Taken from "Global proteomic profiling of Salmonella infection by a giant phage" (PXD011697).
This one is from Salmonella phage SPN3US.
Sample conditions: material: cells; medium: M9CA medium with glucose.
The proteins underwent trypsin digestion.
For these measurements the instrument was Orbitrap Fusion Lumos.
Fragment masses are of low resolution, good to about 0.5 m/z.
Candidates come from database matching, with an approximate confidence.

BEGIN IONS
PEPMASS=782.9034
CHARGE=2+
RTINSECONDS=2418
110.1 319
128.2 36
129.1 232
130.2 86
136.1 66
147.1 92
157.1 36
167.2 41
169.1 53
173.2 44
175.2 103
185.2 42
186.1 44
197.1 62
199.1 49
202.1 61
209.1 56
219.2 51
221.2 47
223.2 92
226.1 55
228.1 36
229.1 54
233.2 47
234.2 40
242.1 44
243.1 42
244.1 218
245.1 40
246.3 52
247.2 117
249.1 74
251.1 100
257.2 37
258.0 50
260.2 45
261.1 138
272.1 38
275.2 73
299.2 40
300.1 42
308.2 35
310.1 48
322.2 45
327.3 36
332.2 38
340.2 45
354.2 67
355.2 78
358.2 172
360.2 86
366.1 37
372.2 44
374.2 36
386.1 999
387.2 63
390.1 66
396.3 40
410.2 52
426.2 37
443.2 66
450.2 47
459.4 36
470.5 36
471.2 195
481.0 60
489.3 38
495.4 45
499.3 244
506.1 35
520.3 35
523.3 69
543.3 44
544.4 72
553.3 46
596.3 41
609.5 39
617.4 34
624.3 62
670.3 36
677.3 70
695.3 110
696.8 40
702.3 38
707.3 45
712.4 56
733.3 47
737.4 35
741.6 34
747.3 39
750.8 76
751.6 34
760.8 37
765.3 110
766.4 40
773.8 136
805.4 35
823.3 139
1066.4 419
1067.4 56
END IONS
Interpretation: [Glu->pyro-Glu]-EHHIPVYYTAQPK, probability 75%
Annotated peaks:
m/z 110.1: H immonium
m/z 129.1: y1-H2O
m/z 136.1: Y immonium
m/z 147.1: y1
m/z 226.1: y2-H2O
m/z 244.1: y2
m/z 249.1: b2
m/z 355.2: y3-NH3
m/z 358.2: a3
m/z 372.2: y3
m/z 386.1: b3
m/z 387.2: b3 13C
m/z 426.2: y4-NH3
m/z 443.2: y4
m/z 471.2: a4
m/z 499.3: b4
m/z 544.4: y5
m/z 596.3: b5
m/z 677.3: b6-H2O
m/z 695.3: b6
m/z 707.3: y6
m/z 773.8: p-H2O 2+
m/z 1066.4: y9
m/z 1067.4: y9 13C